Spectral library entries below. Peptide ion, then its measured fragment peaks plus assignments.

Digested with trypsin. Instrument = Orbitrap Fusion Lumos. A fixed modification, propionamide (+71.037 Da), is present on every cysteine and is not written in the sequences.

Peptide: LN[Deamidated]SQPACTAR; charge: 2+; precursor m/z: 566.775
mz 175.119 intensity 32 [y1]
mz 178.309 intensity 10
mz 178.329 intensity 18
mz 181.061 intensity 22
mz 183.113 intensity 30
mz 192.070 intensity 31
mz 198.088 intensity 18 [internal-SQ-H2O]
mz 199.072 intensity 13
mz 201.124 intensity 88 [a2]
mz 202.082 intensity 13
mz 203.067 intensity 22 [internal-N[Deamidated]S]
mz 216.098 intensity 82 [internal-SQ]
mz 224.041 intensity 18
mz 228.136 intensity 12
mz 229.119 intensity 188 [b2]
mz 246.157 intensity 18 [y2]
mz 270.145 intensity 10
mz 297.156 intensity 11 [internal-QPA]
mz 298.141 intensity 31 [b3-H2O]
mz 313.115 intensity 23 [internal-N[Deamidated]SQ-H2O]
mz 314.189 intensity 14
mz 315.167 intensity 89
mz 316.152 intensity 34 [b3]
mz 331.125 intensity 16 [internal-N[Deamidated]SQ]
mz 333.178 intensity 42
mz 341.112 intensity 11
mz 343.146 intensity 13 [internal-PAC]
mz 345.175 intensity 96 [y6++]
mz 347.205 intensity 31 [y3]
mz 360.960 intensity 16
mz 400.198 intensity 31 [y7-H2O++]
mz 426.198 intensity 39 [b4-H2O]
mz 435.204 intensity 11
mz 444.206 intensity 19 [b4]
mz 505.751 intensity 12
mz 521.251 intensity 48 [y4]
mz 535.268 intensity 23
mz 537.751 intensity 11
mz 548.292 intensity 16
mz 592.288 intensity 67 [y5]
mz 672.318 intensity 28 [y6-NH3]
mz 689.341 intensity 1000 [y6]
mz 800.376 intensity 33 [y7-NH3]
mz 817.398 intensity 43 [y7]
mz 887.405 intensity 18 [b8]
mz 904.431 intensity 120 [y8]
mz 1002.436 intensity 22 [y9-NH3]
mz 1019.456 intensity 85 [y9]
Estimated confidence: 0.99

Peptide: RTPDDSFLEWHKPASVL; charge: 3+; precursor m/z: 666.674
mz 120.081 intensity 668 [F immonium]
mz 129.102 intensity 70
mz 132.102 intensity 244 [y1]
mz 136.076 intensity 61
mz 159.092 intensity 380 [W immonium]
mz 159.113 intensity 175 [internal-SV-CO]
mz 163.668 intensity 63
mz 170.275 intensity 64
mz 178.308 intensity 290
mz 178.327 intensity 949
mz 187.108 intensity 85 [internal-SV]
mz 192.069 intensity 357
mz 224.041 intensity 253
mz 230.114 intensity 109
mz 231.168 intensity 66 [y2]
mz 256.131 intensity 105 [internal-PAS]
mz 266.163 intensity 159 [internal-HK]
mz 307.119 intensity 66
mz 324.146 intensity 121 [internal-WH]
mz 339.207 intensity 83
mz 341.022 intensity 85
mz 355.074 intensity 145
mz 355.197 intensity 77 [internal-PASV]
mz 359.029 intensity 441
mz 384.226 intensity 67 [internal-KPAS]
mz 429.091 intensity 155
mz 452.243 intensity 77 [internal-WHK]
mz 469.267 intensity 104 [y8++]
mz 470.235 intensity 73 [b4]
mz 486.292 intensity 176 [y5]
mz 521.284 intensity 83
mz 566.289 intensity 67
mz 585.264 intensity 395 [b5]
mz 590.303 intensity 93
mz 607.644 intensity 96
mz 613.648 intensity 249
mz 613.981 intensity 319
mz 614.394 intensity 130 [y6]
mz 615.383 intensity 77
mz 620.341 intensity 113
mz 654.287 intensity 200 [b6-H2O]
mz 672.295 intensity 627 [b6]
mz 692.820 intensity 121 [b11++]
mz 707.367 intensity 81
mz 751.450 intensity 144 [y7]
mz 756.865 intensity 360 [b12++]
mz 791.378 intensity 163
mz 819.365 intensity 1000 [b7]
mz 832.399 intensity 88 [b14-NH3++]
mz 836.411 intensity 105
mz 840.926 intensity 129
mz 875.427 intensity 103 [b15-H2O++]
mz 884.422 intensity 106 [b15++]
mz 884.938 intensity 79
mz 904.457 intensity 91 [a8]
mz 917.460 intensity 91
mz 932.448 intensity 267 [b8]
mz 935.485 intensity 129
mz 937.533 intensity 124 [y8]
mz 1061.489 intensity 537 [b9]
mz 1219.562 intensity 120
mz 1247.573 intensity 191 [b10]
mz 1384.610 intensity 113 [b11]
mz 1402.651 intensity 92
Estimated confidence: 0.99

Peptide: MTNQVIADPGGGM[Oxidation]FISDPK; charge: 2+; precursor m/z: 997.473
mz 132.077 intensity 83
mz 178.310 intensity 87
mz 178.329 intensity 144
mz 205.101 intensity 60 [a2]
mz 215.085 intensity 47 [b2-H2O]
mz 216.099 intensity 50
mz 226.083 intensity 76
mz 233.096 intensity 140 [b2]
mz 233.124 intensity 47
mz 243.109 intensity 426
mz 244.166 intensity 484 [y2]
mz 325.152 intensity 72
mz 327.132 intensity 51 [internal-DPGG]
mz 328.126 intensity 54
mz 329.129 intensity 88 [b3-H2O]
mz 342.179 intensity 236 [internal-NQV]
mz 344.158 intensity 238 [internal-TNQ]
mz 347.140 intensity 129 [b3]
mz 364.166 intensity 371
mz 426.200 intensity 88
mz 443.226 intensity 161 [internal-TNQV]
mz 446.225 intensity 110 [y4]
mz 447.207 intensity 53 [a4]
mz 457.186 intensity 63 [b4-H2O]
mz 458.173 intensity 102 [b4-NH3]
mz 475.199 intensity 637 [b4]
mz 522.206 intensity 82
mz 529.245 intensity 131
mz 539.232 intensity 68
mz 540.218 intensity 76
mz 546.270 intensity 141 [a5]
mz 557.243 intensity 170 [b5-NH3]
mz 559.311 intensity 76 [y5]
mz 563.232 intensity 72 [internal-PGGGM[Oxidation]F]
mz 574.268 intensity 425 [b5]
mz 612.315 intensity 72
mz 648.319 intensity 54
mz 670.328 intensity 60 [b6-NH3]
mz 676.315 intensity 142
mz 687.352 intensity 78 [b6]
mz 706.378 intensity 79 [y6]
mz 763.343 intensity 51
mz 791.342 intensity 61
mz 798.377 intensity 56
mz 814.377 intensity 427
mz 860.362 intensity 73
mz 862.381 intensity 109
mz 878.375 intensity 1000
mz 929.407 intensity 72
mz 975.448 intensity 65
mz 993.404 intensity 194
mz 1000.443 intensity 75
mz 1057.533 intensity 715 [y11-CH4SO]
mz 1064.439 intensity 145
mz 1113.521 intensity 69
mz 1121.532 intensity 953 [y11]
mz 1172.564 intensity 104 [y12-CH4SO]
mz 1177.522 intensity 145
mz 1236.561 intensity 167 [y12]
mz 1243.601 intensity 188 [y13-CH4SO]
mz 1307.596 intensity 243 [y13]
mz 1356.682 intensity 135 [y14-CH4SO]
mz 1420.683 intensity 222 [y14]
mz 1520.759 intensity 57
Estimated confidence: 0.95